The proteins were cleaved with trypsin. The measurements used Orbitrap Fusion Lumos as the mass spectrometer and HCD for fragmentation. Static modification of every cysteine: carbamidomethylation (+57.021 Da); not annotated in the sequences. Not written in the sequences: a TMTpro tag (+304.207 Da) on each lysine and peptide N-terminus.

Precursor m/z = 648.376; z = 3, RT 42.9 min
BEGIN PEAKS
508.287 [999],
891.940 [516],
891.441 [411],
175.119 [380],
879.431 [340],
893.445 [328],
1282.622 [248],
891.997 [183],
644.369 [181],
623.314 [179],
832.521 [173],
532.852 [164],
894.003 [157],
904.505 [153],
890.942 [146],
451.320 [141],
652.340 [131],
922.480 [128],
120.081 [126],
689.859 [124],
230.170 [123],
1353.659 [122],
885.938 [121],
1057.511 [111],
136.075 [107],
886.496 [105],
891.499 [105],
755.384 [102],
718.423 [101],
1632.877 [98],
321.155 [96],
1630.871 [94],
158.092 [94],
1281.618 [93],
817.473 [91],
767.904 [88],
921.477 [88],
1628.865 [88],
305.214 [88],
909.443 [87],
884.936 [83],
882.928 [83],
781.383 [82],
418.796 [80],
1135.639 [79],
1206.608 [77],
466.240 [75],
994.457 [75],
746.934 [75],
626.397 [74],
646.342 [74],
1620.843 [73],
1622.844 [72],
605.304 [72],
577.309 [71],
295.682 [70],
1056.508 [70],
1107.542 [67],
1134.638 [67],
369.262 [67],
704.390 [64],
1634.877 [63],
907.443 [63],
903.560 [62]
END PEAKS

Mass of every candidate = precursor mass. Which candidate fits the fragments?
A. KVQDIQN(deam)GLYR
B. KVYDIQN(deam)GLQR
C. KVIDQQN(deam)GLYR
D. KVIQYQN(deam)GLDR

Which one? C, KVIDQQN(deam)GLYR.

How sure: secure
Marked peaks:
508.287  y4
175.119  y1
879.431  y7
623.314  y5
532.852  b4++
136.075  Y immonium
718.423  b7++
321.155  y2-NH3
158.092  y1-NH3
305.214  whole tag
418.796  b2++
1206.608  y10
994.457  y8
746.934  b8++
1107.542  y9
369.262  b1++